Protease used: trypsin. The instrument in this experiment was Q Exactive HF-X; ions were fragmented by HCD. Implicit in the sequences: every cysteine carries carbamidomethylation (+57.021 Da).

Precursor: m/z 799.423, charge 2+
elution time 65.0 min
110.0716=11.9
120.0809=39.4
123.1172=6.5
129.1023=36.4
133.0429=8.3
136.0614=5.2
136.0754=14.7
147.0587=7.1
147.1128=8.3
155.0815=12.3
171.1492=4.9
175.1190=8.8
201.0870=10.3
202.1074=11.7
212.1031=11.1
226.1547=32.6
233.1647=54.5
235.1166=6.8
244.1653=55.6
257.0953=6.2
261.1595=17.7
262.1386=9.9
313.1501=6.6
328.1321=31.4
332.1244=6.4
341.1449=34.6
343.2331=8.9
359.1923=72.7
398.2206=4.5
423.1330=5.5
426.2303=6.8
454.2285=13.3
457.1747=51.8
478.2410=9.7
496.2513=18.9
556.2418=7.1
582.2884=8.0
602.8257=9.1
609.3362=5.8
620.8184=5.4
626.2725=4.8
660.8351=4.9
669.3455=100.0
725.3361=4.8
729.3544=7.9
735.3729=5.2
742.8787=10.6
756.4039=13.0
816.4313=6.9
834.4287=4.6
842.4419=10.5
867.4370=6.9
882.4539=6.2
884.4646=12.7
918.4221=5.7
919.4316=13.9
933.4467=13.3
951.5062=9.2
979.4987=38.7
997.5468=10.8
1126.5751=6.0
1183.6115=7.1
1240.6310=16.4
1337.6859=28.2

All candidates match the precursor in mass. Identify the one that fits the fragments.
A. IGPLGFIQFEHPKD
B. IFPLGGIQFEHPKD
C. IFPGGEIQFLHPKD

Option C, IFPGGEIQFLHPKD. Count the b and y ions that match: 4 for A, 9 for B and 15 for C.

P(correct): 0.99
Interpreted peaks:
110.0716 → Imm-H
120.0809 → Imm-F
155.0815 → int. PG
212.1031 → int. PGG
226.1547 → int. PK
233.1647 → a2
235.1166 → int. HP
261.1595 → b2
262.1386 → y2
341.1449 → int. PGGE
359.1923 → y3
398.2206 → int. FLH
454.2285 → int. PGGEI
478.2410 → y4-H2O
496.2513 → y4
582.2884 → int. PGGEIQ
609.3362 → y5
620.8184 → y11++
660.8351 → y12-NH3++
669.3455 → y12++
742.8787 → y13++
756.4039 → y6
842.4419 → b8
867.4370 → y7-NH3
884.4646 → y7
997.5468 → y8
1183.6115 → y10
1240.6310 → y11
1337.6859 → y12